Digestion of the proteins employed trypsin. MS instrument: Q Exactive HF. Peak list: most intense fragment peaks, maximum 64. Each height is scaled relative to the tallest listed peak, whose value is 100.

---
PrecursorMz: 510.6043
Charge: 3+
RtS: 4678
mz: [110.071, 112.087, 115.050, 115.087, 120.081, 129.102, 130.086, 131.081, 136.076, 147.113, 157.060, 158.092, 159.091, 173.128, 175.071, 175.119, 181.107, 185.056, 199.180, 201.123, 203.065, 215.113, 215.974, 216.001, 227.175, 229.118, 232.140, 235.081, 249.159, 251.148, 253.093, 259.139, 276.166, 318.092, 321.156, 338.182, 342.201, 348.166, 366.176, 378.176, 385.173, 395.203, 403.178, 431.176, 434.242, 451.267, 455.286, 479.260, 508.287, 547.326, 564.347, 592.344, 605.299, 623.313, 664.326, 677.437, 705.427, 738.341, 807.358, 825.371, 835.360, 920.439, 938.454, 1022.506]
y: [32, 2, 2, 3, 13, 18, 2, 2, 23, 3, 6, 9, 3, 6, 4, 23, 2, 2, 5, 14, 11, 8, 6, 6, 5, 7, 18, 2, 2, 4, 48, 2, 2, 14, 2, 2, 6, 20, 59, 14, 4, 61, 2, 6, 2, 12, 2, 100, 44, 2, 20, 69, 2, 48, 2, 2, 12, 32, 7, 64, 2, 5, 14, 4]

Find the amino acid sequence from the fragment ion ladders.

The precursor's neutral mass is 1528.791 Da, given m/z 510.6043 and charge 3+.

Beginning at water plus a proton (19.018), read the y ions from the C-terminus:
y1 175.119: +156.101 = R
y2 232.140: +57.021 = G
y3 395.203: +163.063 = Y
y4 508.287: +113.084 = L/I
y5 623.313: +115.026 = D
y6 738.341: +115.028 = D
y7 825.371: +87.030 = S
y8 938.454: +113.083 = L/I
Interval from the last y ion to the full peptide (MH+): 591.34 = an unresolved gap

b ladder (N-terminus first), start = proton (1.007):
b2 253.093: +252.086 = a gap that fits D + H (order open)
b3 366.176: +113.083 = L/I
b4 479.260: +113.084 = L/I
b5 592.344: +113.084 = L/I
b6 705.427: +113.083 = L/I
b ion 1022.506: +317.079 = an unresolved gap

These steps get as far as (252.086 Da)LLLLSDDLYGR, leaving the gaps open. L = Leu or Ile.

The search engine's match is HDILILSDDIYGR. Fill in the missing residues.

252.086 = HD (calculated 252.086)
Total: 1528.789 Da calculated, 1528.791 Da from the precursor.

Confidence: 99%
What each peak is: b4 = 479.260 | b5 = 592.344 | y7 = 825.371 | y3 = 395.203 | b3 = 366.176 | y5 = 623.313 | b2 = 253.093 | y4 = 508.287 | immonium H = 110.071 | y6 = 738.341 | y1 = 175.119 | immonium Y = 136.076 | b3-H2O = 348.166 | a5 = 564.347 | y2 = 232.140 | internal SDD = 318.092 | y3-NH3 = 378.176 | internal LS = 201.123 | y8 = 938.454 | a4 = 451.267 | b6 = 705.427 | internal SD = 203.065 | y1-NH3 = 158.092 | y2-NH3 = 215.113 | y7-H2O = 807.358 | internal DI = 229.118 | internal LS-CO = 173.128 | internal LSDD = 431.176 | internal DIL = 342.201 | internal IL-CO = 199.180 | internal IL = 227.175 | y8-H2O = 920.439 | internal SD-CO = 175.071 | b9 = 1022.506 | immonium R-NH3 = 112.087 | a6 = 677.437 | y5-H2O = 605.299 | b2-H2O = 235.081 | internal DILI = 455.286 | internal SD-H2O = 185.056 | a3 = 338.182